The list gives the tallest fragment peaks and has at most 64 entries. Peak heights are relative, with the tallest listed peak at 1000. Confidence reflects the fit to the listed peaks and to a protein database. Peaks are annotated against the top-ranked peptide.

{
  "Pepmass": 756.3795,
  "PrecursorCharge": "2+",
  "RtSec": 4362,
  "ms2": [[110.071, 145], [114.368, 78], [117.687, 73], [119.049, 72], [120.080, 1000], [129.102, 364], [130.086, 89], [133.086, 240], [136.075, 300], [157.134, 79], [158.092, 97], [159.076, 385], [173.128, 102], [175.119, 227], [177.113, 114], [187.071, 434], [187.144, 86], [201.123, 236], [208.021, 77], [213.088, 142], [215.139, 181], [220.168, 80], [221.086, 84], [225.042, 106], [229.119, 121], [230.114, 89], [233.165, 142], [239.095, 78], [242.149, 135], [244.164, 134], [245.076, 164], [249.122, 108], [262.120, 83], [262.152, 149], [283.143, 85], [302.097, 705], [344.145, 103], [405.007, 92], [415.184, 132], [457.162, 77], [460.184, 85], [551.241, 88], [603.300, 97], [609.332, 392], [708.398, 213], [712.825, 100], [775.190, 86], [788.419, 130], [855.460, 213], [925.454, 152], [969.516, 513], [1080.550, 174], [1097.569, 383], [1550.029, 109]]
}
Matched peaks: 175.119 is y1 +R, 262.152 is y2 +S, 609.332 is y5 +SFI, 708.398 is y6 +V, 855.460 is y7 +F, 969.516 is y8 +N, 1097.569 is y9 +Q, 187.071 is b2 +DA, 302.097 is b3 +D, 415.184 is b4 +I, 158.092 is y1-NH3, 1080.550 is y9-NH3, 159.076 is a2, 173.128 is IS-CO internal, 201.123 is IS internal, 229.119 is DI internal, 242.149 is IQ internal, 262.120 is NF internal, 120.080 is immonium F
First choice: DADIQNFVSFISR - 0.99
Modifications: none; Molecular formula: C67H102N18O22; Monoisotopic mass: 1510.7416 Da; Mass error: +1.9 ppm; Explained intensity: 57%; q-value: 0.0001; Measured neutral mass: 1510.744 Da

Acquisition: Source organism: Canis lupus familiaris. Protease: trypsin. The instrument in this experiment was Q Exactive.